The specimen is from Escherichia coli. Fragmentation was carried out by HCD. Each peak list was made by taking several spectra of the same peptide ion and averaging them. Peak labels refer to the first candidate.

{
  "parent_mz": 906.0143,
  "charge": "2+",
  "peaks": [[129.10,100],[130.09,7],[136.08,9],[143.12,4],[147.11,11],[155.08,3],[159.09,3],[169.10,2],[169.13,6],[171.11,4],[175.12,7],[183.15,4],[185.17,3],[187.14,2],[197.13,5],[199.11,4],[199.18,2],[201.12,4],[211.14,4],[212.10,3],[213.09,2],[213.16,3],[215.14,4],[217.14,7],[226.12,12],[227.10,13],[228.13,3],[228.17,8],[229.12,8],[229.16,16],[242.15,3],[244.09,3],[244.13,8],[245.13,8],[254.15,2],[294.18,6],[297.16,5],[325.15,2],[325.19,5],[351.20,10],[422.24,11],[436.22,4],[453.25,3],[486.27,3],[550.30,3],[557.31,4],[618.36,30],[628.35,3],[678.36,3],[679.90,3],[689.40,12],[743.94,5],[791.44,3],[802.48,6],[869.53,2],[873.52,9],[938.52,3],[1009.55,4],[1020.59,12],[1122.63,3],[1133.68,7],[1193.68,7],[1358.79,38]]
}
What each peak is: 147.11 = y1 | 294.18 = y2 | 351.20 = y3 | 422.24 = y4 | 618.36 = y6 | 689.40 = y7 | 802.48 = y8 | 873.52 = y9 | 1020.59 = y10 | 1133.68 = y11 | 1358.79 = y13 | 679.90 = y13(2+) | 743.94 = y14(2+) | 325.15 = b3 | 453.25 = b4 | 550.30 = b5 | 678.36 = b6 | 791.44 = b7 | 938.52 = b8 | 1009.55 = b9 | 1122.63 = b10 | 1193.68 = b11 | 129.10 = y1-H2O | 130.09 = y1-NH3 | 436.22 = b4-NH3 | 297.16 = a3 | 143.12 = VA-CO internal | 169.10 = AP internal | 169.13 = PV-CO internal | 171.11 = VA internal | 197.13 = PV internal | 226.12 = PQ internal | 228.13 = VAG internal | 228.17 = VK internal | 242.15 = QL internal | 325.19 = PVAG internal | 486.27 = PQLF internal | 557.31 = PQLFA internal
Top candidate: Q[Gln->pyro-Glu]NVKPQLFALAPVAGFK (99%)
Modified residues: cyclisation to pyroglutamate on Q1
Share of listed intensity explained: 74%
Cleavages seen: 13 of 16
Stretches of unproven order: Q1-V3, P12-V13